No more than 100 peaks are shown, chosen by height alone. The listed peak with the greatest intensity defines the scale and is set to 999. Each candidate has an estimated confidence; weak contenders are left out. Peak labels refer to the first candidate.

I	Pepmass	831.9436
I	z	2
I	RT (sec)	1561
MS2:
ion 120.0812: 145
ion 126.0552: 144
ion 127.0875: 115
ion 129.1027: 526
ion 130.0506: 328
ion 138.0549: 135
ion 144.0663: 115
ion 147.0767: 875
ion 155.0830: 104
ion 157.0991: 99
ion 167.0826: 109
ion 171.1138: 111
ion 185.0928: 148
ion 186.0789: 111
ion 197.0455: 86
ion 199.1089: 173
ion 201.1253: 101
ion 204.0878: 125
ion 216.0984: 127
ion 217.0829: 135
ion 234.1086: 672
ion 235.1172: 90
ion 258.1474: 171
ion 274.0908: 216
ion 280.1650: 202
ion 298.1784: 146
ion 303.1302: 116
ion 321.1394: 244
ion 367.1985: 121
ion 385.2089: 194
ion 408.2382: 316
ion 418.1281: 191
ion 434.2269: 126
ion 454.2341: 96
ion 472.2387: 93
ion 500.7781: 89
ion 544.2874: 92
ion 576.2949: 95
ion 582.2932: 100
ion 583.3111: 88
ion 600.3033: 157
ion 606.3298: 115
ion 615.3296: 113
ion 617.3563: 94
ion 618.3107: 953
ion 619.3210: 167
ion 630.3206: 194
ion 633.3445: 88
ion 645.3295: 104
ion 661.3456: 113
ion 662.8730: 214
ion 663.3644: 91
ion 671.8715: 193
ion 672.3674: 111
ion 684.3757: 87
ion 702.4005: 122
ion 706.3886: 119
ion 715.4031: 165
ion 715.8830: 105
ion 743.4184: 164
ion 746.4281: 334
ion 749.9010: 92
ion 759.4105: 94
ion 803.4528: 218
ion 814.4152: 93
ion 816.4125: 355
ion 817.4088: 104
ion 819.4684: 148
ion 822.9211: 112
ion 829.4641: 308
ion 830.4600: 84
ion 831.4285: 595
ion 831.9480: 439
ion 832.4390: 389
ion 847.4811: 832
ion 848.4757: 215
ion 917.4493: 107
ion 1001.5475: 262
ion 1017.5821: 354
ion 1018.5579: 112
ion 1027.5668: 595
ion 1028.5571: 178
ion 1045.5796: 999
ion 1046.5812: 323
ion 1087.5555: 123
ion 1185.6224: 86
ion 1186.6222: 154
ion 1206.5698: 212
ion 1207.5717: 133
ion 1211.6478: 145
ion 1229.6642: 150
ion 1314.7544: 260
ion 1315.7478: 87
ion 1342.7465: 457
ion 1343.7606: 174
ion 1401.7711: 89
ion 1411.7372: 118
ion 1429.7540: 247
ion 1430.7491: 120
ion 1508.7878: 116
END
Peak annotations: y(1) +Q = 147.0767, y(2) +S = 234.1086, y(3) +S = 321.1394, y(4) +L = 434.2269, y(6) +PS = 618.3107, y(8) +PT = 816.4125, y(9) +T = 917.4493, y(14) = 1411.7372, y(14)^2+ = 706.3886, y(15) +P = 1508.7878, b(2) +GP = 155.0830, b(4) +PR = 408.2382, b(7) +PGA = 633.3445, b(8) +L = 746.4281, b(9) +T = 847.4811, b(11) +PT = 1045.5796, b(13) +PS = 1229.6642, b(13)^2+ = 615.3296, b(14) +L = 1342.7465, b(14)^2+ = 671.8715, b(15) +S = 1429.7540, b(15)^2+ = 715.4031, y(1)-NH3 = 130.0506, y(2)-H2O = 216.0984, y(2)-NH3 = 217.0829, y(3)-H2O = 303.1302, y(6)-H2O = 600.3033, b(9)-H2O = 829.4641, b(11)-H2O = 1027.5668, b(11)-NH3 = 1028.5571, b(13)-H2O = 1211.6478, b(13)-H2O^2+ = 606.3298, b(14)-H2O^2+ = 662.8730, b(14)-NH3^2+ = 663.3644, b(16)-H2O^2+ = 749.9010, a(2) = 127.0875, a(11) = 1017.5821, a(14) = 1314.7544, precursor^2+ = 831.9480, internal PS-CO = 157.0991, internal PS-H2O = 167.0826, internal TP-CO = 171.1138, internal PS = 185.0928, internal TP = 199.1089, internal SL = 201.1253, internal PSL-H2O = 280.1650, internal PSL = 298.1784, internal PSLS = 385.2089, internal PSLSS = 472.2387, internal PTPSLS = 583.3111, b(14)^2+ M+1 = 672.3674, y(8) M+1 = 817.4088, b(9)-H2O M+1 = 830.4600, b(11) M+1 = 1046.5812, a(14) M+1 = 1315.7478, b(14) M+1 = 1343.7606, b(15) M+1 = 1430.7491
Ranked matches:
* GPPRPGALTPTPSLSSQ	99%
Formula: C72H119N21O24
Intensity explained: 67%
Cleavages seen: 11 of 16
Protein match: Endothelial cell-selective adhesion molecule (ESAM, Q96AP7)
Residues: 324-340

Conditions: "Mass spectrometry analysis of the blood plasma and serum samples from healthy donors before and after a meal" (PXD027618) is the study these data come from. Biological source: Homo sapiens. Recorded for this sample: material: blood serum; clinical group: healthy; extract: endogenous peptides (below 10 kDa ultrafiltrate, C18 desalted). These are peptides measured without any protease digest. Data acquired on Q Exactive HF.